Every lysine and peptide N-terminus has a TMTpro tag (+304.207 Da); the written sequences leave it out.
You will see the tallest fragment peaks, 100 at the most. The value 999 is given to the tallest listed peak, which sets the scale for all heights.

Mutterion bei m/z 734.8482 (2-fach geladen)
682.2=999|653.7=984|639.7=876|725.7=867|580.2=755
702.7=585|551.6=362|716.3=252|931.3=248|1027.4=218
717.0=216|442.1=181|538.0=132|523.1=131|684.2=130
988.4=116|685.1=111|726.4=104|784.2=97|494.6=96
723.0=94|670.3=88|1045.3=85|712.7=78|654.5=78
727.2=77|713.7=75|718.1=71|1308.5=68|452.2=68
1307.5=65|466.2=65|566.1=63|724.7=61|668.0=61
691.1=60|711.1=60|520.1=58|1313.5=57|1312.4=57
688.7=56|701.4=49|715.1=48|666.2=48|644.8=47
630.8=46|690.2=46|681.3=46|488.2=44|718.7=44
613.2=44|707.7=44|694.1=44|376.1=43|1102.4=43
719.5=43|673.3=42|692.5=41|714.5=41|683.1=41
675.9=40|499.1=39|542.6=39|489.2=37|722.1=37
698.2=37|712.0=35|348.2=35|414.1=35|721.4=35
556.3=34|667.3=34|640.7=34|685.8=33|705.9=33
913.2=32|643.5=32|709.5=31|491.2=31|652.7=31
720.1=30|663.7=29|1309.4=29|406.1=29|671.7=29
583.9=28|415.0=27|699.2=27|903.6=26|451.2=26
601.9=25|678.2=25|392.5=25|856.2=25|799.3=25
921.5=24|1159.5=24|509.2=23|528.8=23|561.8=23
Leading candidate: HGGGGGGFGGGGFGS [0.99]
Modifications: only the fixed ones; Matched intensity: 53%; Cleavages seen: 14 of 14; From protein: Keratin, type II cytoskeletal 2 epidermal (KRT2, P35908); Residues: 46-60; Organism: Homo sapiens; Residues the ladder does not order: none
Interpreted peaks: 682.2 b14(2+); 653.7 b13(2+); 725.7 parent-H2O(2+); 580.2 b12(2+); 551.6 b11(2+); 931.3 b8; 1027.4 y14 or b10-H2O; 442.1 b1; 538.0 y7; 523.1 b10(2+); 988.4 b9; 784.2 b7; 494.6 b9(2+); 670.3 b5; 1045.3 b10; 727.2 b6; 520.1 y7-H2O; 613.2 b4; 1102.4 b11; 499.1 b2; 414.1 a1; 556.3 b3; 406.1 y5-H2O; 856.2 y11; 799.3 y10; 1159.5 b12

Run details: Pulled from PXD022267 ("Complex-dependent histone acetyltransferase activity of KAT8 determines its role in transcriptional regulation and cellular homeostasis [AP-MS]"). The sample analysed here came from Homo sapiens. The study examines how the acetyltransferase KAT8 acts within the NSL and MSL complexes in human cells. For this interactome part, FLAG-tagged NSL complex members (KANSL2, KANSL3, KAT8) were immunoprecipitated from THP-1 cells and compared with parental THP-1 cells, four replicates each, multiplexed with TMTpro. Sample details: strain: THP-1; material: cells, anti-FLAG immunoprecipitate; treatment: anti-FLAG pull-down; mixed bait: parental, FLAG-KANSL2, FLAG-KANSL3, FLAG-KAT8. The digesting enzyme was trypsin. Mass spectrometer Orbitrap Fusion Lumos, fragmentation CID. Fragments were measured at unit resolution, so match them within 0.5 m/z.